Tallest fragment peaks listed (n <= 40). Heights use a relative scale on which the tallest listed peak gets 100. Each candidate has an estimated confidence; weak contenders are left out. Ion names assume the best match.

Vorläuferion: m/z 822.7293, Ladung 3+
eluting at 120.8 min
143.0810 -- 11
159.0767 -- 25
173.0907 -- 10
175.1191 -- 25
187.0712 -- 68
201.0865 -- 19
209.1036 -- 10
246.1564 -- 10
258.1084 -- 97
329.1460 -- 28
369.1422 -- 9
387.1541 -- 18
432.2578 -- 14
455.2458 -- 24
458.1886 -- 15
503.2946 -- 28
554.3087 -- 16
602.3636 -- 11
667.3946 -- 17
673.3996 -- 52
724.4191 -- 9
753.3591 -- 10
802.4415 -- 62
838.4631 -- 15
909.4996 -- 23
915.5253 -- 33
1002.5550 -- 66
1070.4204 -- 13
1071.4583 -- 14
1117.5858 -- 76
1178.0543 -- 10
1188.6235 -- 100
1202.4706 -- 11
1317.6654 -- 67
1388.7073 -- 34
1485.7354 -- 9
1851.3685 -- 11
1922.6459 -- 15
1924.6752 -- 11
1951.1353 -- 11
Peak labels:
175.1191 y1 +R
753.3591 y7
209.1036 b2 +HA
455.2458 b4 +VF
554.3087 b5 +V
667.3946 b6 +L
724.4191 b7 +G
838.4631 b8 +N
909.4996 b9 +A
Candidate: HAVFVLGNALATAMSDDEFSSAGR
ID confidence: 90%
Other contenders: none close
Modified residues: none
Chemical formula: C106H164N30O36S
Monoisotopic mass: 2465.1645 Da
Mass error: +0.6 ppm
Bonds covered: 9 of 23
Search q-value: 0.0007
Source protein: Metal-binding protein (FQA18_15175, A0A558G7V1)
Measured neutral mass: 2465.166 Da
Likely co-fragmented peptide: DAAAEADSLEAVASVAR/2 at m/z 823.41, with b2 187.0712, y2 246.1564, b3 258.1084, b4 329.1460, y4 432.2578, b5 458.1886, y5 503.2946, y6 602.3636, y7 673.3996, y8 802.4415, y9 915.5253, y11 1117.5858, y12 1188.6235, y13 1317.6654, y14 1388.7073

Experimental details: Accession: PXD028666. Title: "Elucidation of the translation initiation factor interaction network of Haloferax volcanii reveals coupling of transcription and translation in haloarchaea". Organism: Haloferax volcanii. Experimental condition: material: cytoplasmic extract, nickel affinity eluate; extract: His6-tag co-affinity isolation, tryptic digest. Digested with trypsin. Which instrument and fragmentation? LTQ Orbitrap Velos and HCD.